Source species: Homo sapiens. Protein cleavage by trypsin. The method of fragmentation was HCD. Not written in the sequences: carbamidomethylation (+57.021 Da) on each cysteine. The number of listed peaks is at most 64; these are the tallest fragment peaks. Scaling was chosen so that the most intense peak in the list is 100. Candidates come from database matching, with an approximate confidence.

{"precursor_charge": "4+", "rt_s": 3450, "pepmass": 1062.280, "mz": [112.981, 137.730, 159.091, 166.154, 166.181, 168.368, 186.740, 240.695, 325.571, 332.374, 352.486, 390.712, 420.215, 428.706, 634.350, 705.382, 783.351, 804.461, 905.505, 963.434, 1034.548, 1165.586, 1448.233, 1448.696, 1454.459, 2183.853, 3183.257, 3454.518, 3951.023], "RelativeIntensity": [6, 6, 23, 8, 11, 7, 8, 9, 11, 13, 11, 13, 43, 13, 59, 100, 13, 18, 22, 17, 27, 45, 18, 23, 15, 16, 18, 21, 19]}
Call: GTSVQSIELVLPPHANHHGNTFGGQIMAWMETVATISASR via the M+1 peak - tentative
Observed mass: 4245.091 Da (M+1 peak)
Ion assignments: 159.091 -> imm. W, 420.215 -> y4, 634.350 -> y6, 705.382 -> y7, 804.461 -> y8, 905.505 -> y9, 1034.548 -> y10, 1165.586 -> y11